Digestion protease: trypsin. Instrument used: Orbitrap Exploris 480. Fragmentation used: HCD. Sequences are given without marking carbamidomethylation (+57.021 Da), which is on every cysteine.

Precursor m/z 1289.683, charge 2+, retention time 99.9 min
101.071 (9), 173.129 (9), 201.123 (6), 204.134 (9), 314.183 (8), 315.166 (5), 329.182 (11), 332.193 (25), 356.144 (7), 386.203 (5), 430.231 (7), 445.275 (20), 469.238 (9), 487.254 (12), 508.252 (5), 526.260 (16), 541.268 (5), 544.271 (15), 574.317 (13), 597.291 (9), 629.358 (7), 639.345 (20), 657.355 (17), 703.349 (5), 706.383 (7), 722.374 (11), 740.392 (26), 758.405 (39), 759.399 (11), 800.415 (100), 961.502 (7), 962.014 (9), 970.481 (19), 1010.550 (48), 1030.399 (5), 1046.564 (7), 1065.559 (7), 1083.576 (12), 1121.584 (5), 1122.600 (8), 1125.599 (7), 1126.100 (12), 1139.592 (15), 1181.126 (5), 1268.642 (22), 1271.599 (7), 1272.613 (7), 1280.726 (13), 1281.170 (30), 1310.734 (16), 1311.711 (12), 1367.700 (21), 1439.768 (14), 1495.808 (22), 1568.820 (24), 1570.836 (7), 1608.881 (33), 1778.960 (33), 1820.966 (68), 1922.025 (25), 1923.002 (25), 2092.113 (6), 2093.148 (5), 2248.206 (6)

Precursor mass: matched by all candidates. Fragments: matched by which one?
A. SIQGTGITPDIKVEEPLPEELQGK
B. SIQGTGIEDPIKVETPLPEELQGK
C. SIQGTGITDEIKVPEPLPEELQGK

A fits best. The b and y ions that match come to 30 for A, 20 for B and 24 for C.

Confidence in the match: very strong, 99%
Fragment ions:
101.071	Q immonium
173.129	a2+
201.123	b2+
204.134	y2+
314.183	y3-H2O+
315.166	y3-NH3+
329.182	b3+
332.193	y3+
356.144	int(EEP)
386.203	b4+
445.275	y4+
469.238	b5-H2O+
487.254	b5+
526.260	b6-H2O+
544.271	b6+
574.317	y5+
597.291	int(PEELQ)
629.358	a7+
639.345	b7-H2O+
657.355	b7+
740.392	b8-H2O+
758.405	b8+
800.415	y7+
961.502	y17++
970.481	b10+
1010.550	y9+
1046.564	y19++
1065.559	b11-H2O+
1083.576	b11+
1121.584	y10-H2O+
1125.599	y21++
1126.100	y21++ iso1
1139.592	y10+
1181.126	y22-NH3++
1268.642	y11+
1281.170	p-NH3++
1310.734	b13+
1367.700	y12+
1439.768	b14+
1495.808	y13+
1568.820	b15+
1608.881	y14+
1778.960	b17+
1820.966	y16+
1922.025	y17+
2092.113	y19+